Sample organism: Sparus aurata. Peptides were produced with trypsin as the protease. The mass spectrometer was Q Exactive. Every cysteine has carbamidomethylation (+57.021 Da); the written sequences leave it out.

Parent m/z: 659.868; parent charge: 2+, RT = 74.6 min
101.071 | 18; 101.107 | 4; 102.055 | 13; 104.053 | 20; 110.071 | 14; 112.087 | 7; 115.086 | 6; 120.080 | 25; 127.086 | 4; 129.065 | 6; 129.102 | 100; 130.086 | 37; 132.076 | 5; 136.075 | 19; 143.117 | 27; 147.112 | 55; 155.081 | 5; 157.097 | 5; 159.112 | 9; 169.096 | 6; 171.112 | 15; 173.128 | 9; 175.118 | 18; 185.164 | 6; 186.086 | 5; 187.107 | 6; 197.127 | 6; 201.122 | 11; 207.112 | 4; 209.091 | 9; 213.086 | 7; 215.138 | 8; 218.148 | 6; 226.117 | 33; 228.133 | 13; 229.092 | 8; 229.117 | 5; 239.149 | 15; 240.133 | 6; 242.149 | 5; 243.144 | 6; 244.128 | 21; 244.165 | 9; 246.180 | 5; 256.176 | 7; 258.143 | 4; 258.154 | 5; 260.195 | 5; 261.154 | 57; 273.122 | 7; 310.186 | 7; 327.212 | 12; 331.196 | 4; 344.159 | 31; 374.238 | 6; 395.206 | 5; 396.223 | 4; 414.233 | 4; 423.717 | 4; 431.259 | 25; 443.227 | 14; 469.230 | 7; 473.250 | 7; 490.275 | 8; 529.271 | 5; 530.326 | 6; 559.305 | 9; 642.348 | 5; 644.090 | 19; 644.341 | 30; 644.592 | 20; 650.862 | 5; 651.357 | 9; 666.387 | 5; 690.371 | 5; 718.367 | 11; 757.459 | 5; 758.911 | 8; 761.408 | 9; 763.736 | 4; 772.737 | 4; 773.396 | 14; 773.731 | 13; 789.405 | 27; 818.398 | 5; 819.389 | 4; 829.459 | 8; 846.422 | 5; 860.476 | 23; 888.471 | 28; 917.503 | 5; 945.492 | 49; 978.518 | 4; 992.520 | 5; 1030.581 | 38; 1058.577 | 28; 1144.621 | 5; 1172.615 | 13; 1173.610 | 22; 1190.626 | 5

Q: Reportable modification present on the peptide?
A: No, none to report.

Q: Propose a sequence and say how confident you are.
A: GIRYPMAVGLNK, confident, 99%

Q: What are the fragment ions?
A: y1-H2O (129.102), y2 (261.154), y1 (147.112), b9 (945.492), a10 (1030.581), y1-NH3 (130.086), b10 (1058.577), b8 (888.471), a2 (143.117), b7 (789.405), y4 (431.259), a8 (860.476), y2-NH3 (244.128), imm. M (104.053), imm. Y (136.075), b2 (171.112), b11 (1172.615), AVG internal (228.133), b3 (327.212), b6 (718.367), prec-NH3²⁺ (651.357), a7 (761.408), b4 (490.275), y8 (829.459), b9²⁺ (473.250), b3-NH3 (310.186), imm. R-NH3 (112.087), y3 (374.238), y2-H2O (243.144), y5 (530.326), y9 (992.520), a9 (917.503), b7²⁺ (395.206), a11 (1144.621), prec-H2O²⁺ (650.862), a6 (690.371), imm. K (101.107), y4-NH3 (414.233)

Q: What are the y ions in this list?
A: y1, y2, y3, y4, y5, y8 and y9.

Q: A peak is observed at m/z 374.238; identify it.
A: At m/z 374.238 the ion is y3, which denotes the last 3 residues (LNK), charge 1+.

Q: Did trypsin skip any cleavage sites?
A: n = 1; after R3.